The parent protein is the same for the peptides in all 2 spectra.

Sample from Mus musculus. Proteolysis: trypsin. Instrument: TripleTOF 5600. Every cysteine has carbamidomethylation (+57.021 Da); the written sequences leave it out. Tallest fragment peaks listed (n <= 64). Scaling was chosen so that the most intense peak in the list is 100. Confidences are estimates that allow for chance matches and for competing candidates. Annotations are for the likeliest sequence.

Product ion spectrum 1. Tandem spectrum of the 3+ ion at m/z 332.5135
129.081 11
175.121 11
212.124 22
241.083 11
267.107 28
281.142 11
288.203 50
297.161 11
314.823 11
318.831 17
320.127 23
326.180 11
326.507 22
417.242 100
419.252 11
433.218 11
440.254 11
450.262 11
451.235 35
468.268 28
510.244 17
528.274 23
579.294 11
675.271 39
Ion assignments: [(175.12, "y(1)"), (267.11, "b(2)"), (281.14, "b(5)-H2O++"), (288.20, "y(2)"), (326.51, "p-H2O+++"), (417.24, "y(3)"), (433.22, "b(4)-H2O"), (451.24, "b(4)"), (528.27, "y(4)-NH3"), (579.29, "b(5)")]
Likeliest peptide: EHALQELR
Confidence: secure, 98%

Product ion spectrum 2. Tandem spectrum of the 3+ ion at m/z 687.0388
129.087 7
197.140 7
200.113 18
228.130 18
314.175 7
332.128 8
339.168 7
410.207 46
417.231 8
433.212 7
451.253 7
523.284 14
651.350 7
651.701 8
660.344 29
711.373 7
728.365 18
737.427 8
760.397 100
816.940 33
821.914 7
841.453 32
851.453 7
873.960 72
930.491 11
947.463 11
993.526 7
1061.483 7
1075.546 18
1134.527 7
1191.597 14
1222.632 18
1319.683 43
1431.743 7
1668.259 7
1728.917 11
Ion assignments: [(410.21, "b(5)-NH3"), (523.28, "b(6)-NH3"), (651.35, "y(10)-H2O++"), (660.34, "y(10)++"), (728.37, "y(5)"), (760.40, "y(12)++"), (816.94, "y(13)++"), (841.45, "y(6)"), (873.96, "y(14)++"), (930.49, "y(15)++"), (1075.55, "y(8)"), (1222.63, "y(9)"), (1319.68, "y(10)"), (1728.92, "y(14)-H2O")]
Likeliest peptide: AGALNISLPFSFIDFYRK
Confidence: secure, 99%

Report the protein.
Heat shock 70 kDa protein 12B (Hspa12b, Q9CZJ2).

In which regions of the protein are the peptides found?
EHALQELR (182-189), AGALNISLPFSFIDFYRK (403-420).

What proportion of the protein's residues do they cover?
Out of 685 residues, 26; that is 4%.